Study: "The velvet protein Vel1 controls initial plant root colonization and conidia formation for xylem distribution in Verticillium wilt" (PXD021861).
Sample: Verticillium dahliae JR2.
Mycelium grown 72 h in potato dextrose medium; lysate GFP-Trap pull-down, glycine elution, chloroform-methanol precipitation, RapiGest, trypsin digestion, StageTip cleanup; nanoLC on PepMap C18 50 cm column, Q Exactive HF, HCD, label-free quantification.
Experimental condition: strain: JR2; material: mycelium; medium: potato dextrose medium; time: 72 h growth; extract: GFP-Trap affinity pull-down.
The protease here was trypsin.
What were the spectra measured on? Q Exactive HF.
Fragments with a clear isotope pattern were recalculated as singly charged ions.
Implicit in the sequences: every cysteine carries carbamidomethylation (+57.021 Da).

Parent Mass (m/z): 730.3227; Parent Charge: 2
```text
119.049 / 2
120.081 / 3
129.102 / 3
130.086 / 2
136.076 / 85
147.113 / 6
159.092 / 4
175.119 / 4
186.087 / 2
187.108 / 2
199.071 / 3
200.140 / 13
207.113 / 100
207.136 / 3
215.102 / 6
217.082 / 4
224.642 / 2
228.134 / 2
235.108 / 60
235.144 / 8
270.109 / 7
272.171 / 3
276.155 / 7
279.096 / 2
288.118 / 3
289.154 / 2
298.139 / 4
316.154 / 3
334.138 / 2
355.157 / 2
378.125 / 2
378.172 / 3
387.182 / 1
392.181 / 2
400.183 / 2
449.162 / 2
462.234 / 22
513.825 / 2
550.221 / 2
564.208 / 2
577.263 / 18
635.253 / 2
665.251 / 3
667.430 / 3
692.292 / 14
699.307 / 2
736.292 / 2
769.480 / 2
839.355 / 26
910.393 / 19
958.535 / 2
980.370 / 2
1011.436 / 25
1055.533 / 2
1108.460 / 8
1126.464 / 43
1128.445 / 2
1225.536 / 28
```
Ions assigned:
y1+ +K: 147.113
y2+ +E: 276.155
y3+ +W: 462.234
y4+ +D: 577.263
y5+ +D: 692.292
y6+ +F: 839.355
y7+ +A: 910.393
y8+ +T: 1011.436
y9+ +D: 1126.464
y10+ +V: 1225.536
b2+ +AY: 235.108
y1-H2O+: 129.102
y1-NH3+: 130.086
y9-H2O+: 1108.460
a2+: 207.113
int VD-CO: 187.108
int DT-H2O: 199.071
int VD: 215.102
int DT: 217.082
int DTA-H2O: 270.109
int DTA: 288.118
int AFD: 334.138
int FDDW: 564.208
immonium F: 120.081
immonium Y: 136.076
immonium W: 159.092
Call: AYVDTAFDDWEK (confident)
Calculated monoisotopic mass: 1458.6303 Da | Precursor mass error: +0.4 ppm | Matched intensity: 85% | Bonds covered: 10 of 11 | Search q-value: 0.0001 | Observed mass: 1458.631 Da | Order not fixed by the main ion series: A1-Y2